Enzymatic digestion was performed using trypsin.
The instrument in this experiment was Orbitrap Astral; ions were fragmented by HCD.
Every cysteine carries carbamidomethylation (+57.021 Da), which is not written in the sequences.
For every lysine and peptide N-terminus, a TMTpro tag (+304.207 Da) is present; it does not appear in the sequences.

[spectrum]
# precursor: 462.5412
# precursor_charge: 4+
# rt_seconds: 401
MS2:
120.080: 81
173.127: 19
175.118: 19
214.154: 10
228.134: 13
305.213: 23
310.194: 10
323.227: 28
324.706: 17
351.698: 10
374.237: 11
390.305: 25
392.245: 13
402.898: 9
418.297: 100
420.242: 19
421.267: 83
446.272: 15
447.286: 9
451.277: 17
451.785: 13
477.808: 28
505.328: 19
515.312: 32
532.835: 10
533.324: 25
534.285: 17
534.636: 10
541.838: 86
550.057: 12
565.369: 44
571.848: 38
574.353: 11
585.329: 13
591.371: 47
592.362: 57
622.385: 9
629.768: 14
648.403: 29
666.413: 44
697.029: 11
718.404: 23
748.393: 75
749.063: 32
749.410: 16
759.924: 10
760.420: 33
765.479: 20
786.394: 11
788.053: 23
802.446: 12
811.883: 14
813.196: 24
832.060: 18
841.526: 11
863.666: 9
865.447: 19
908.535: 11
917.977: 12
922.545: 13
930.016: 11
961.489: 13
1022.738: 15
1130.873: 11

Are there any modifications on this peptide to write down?
No, none.

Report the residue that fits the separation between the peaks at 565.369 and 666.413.
Spacing 101.044 -> threonine (T), residue mass 101.048.

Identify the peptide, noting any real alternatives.
LFTVQIPHKR (very strong, 99%)

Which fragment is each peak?
120.080 imm. F, 175.118 y1, 228.134 int(VQ), 305.213 cleaved tag, 390.305 a1, 418.297 b1, 421.267 y4^2, 477.808 y5^2, 533.324 y6-NH3^2, 541.838 y6^2, 565.369 b2, 591.371 y7^2, 648.403 b3-H2O, 666.413 b3, 765.479 b4, 841.526 y4